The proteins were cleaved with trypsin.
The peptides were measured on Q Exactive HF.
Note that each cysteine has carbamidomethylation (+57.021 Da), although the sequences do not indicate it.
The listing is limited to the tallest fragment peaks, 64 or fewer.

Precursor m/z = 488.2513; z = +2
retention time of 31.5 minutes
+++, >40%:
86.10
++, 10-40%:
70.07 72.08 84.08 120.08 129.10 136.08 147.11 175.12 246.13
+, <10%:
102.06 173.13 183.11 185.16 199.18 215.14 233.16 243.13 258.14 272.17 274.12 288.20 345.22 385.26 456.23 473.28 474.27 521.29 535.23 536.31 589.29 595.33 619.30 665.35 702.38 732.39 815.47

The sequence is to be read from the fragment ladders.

The precursor, m/z 488.2513 with charge state 2+, has neutral mass 974.488 Da.

y fragments, read from the C-terminus, starting with one water and one proton (19.018):
y1 175.12: +156.10 = R
y2 288.20: +113.08 = L/I
y3 345.22: +57.02 = G
y4 474.27: +129.05 = E
y5 589.29: +115.02 = D
y6 702.38: +113.09 = L/I
y7 815.47: +113.09 = L/I
Final y -> MH+: 160.03 = C(+57.02)

The matching peptide is CILDEGIR; 974.486 Da is its calculated mass. Telling L from I takes more than these masses.

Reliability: 99%
Interpreted peaks:
86.10  imm L/I
102.06  imm E
175.12  y1
246.13  a2
274.12  b2
288.20  y2
345.22  y3
474.27  y4
589.29  y5
702.38  y6
815.47  y7